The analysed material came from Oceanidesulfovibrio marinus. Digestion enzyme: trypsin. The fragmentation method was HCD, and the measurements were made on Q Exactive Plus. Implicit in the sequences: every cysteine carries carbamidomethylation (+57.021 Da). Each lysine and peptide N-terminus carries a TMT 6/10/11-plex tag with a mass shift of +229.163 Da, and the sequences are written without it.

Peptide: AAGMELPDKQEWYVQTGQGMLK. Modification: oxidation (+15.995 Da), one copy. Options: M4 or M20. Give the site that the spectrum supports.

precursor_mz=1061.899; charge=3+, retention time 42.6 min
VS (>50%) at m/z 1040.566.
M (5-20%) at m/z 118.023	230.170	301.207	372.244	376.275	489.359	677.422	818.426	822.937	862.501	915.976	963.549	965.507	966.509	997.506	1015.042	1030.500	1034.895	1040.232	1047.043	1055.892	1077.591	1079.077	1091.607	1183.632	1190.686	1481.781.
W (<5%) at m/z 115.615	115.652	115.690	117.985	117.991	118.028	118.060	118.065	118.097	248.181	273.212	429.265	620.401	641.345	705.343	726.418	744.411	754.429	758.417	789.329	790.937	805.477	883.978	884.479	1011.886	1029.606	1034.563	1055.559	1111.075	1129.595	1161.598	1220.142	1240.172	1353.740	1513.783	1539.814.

Ion evidence (y6 at 862.501, b8 at 1030.500 and y14++ at 1077.591) fits M4, not M20. The residue carrying it is M4: AAGM(ox)ELPDKQEWYVQTGQGMLK.

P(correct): 99%
Annotation:
y1: 376.275
y2: 489.359
y3: 620.401
y4: 677.422
y5: 805.477
y6: 862.501
y7: 963.549
y8: 1091.607
y9: 1190.686
y10: 1353.740
y11: 1539.814
y14++: 1077.591
y16++: 1183.632
y17++: 1240.172
b1: 301.207
b2: 372.244
b3: 429.265
b5: 705.343
b6: 818.426
b8: 1030.500
b10++: 758.417
b11++: 822.937
b12++: 915.976
b13++: 997.506
b14++: 1047.043
b15++: 1111.075
b16++: 1161.598
b5-CH4SO: 641.345
b6-CH4SO: 754.429
b8-CH4SO: 966.509
a1: 273.212
precursor-CH4SO+++: 1040.566
precursor-H2O+++: 1055.892
whole tag: 230.170